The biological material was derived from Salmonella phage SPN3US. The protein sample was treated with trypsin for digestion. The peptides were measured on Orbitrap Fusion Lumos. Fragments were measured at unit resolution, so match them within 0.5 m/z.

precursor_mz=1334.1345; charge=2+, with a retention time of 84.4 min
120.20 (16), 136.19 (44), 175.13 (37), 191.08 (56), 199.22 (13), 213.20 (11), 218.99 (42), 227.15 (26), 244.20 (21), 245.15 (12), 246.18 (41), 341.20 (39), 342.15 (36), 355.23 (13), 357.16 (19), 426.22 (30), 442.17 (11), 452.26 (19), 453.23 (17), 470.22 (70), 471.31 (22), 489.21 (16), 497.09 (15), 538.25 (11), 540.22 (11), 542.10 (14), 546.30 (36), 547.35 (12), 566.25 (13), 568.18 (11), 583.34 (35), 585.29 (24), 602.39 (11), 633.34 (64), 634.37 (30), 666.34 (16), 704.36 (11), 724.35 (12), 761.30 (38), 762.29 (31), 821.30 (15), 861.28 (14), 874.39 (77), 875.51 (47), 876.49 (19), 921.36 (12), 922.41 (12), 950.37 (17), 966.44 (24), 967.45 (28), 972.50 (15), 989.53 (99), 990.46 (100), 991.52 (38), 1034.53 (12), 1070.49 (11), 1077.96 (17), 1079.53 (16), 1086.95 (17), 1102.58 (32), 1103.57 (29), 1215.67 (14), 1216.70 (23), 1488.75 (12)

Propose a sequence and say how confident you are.
AFYDPENELTGSQLIDLQSGNEAR
ID confidence: 0.99
Not ruled out: n/a

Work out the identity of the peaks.
120.20: immonium F; 136.19: immonium Y; 175.13: y1; 191.08: a2; 218.99: b2; 246.18: y2; 357.16: y3-18; 489.21: y4; 497.09: b4; 546.30: y5; 547.35: y5 13C; 566.25: a5; 633.34: y6; 634.37: y6 13C; 761.30: y7; 874.39: y8; 875.51: y8 13C; 966.44: b8; 972.50: y9-17; 989.53: y9; 1079.53: b9; 1102.58: y10; 1215.67: y11

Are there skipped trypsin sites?
Zero.

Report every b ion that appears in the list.
b2, b4, b8 and b9.